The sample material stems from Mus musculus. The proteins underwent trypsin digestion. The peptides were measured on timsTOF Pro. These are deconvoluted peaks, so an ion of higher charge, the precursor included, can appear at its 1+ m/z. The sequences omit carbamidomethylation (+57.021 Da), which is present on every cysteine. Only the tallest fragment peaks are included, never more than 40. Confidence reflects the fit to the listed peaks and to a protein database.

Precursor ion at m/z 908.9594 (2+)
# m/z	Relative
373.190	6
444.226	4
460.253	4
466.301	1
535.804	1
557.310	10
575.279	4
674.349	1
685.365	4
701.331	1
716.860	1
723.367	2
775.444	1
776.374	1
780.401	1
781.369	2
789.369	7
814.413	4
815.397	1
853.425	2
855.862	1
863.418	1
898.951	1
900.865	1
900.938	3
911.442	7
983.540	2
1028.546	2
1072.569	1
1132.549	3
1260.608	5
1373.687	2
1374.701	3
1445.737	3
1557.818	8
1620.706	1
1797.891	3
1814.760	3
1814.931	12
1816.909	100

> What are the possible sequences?
CVIALQEK[hydroxyisobutyryl]DVDGLDR (0.90)

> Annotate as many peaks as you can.
460.253 y_4; 575.279 y_5; 674.349 y_6; 789.369 y_7; 1132.549 y_9; 1260.608 y_10; 1373.687 y_11; 1557.818 y_13; 373.190 b_3; 444.226 b_4; 557.310 b_5; 685.365 b_6; 814.413 b_7; 1028.546 b_8; 1816.909 parent; 1374.701 y_11 M+1

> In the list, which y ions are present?
y4, y5, y6, y7, y9, y10, y11 and y13.

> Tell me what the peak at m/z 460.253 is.
m/z 460.253 = y_4; the last 4 residues (GLDR), charge 1+.

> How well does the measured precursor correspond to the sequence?
Compared with the calculated m/z (908.9591), the error amounts to +0.3 ppm.

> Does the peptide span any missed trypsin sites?
No.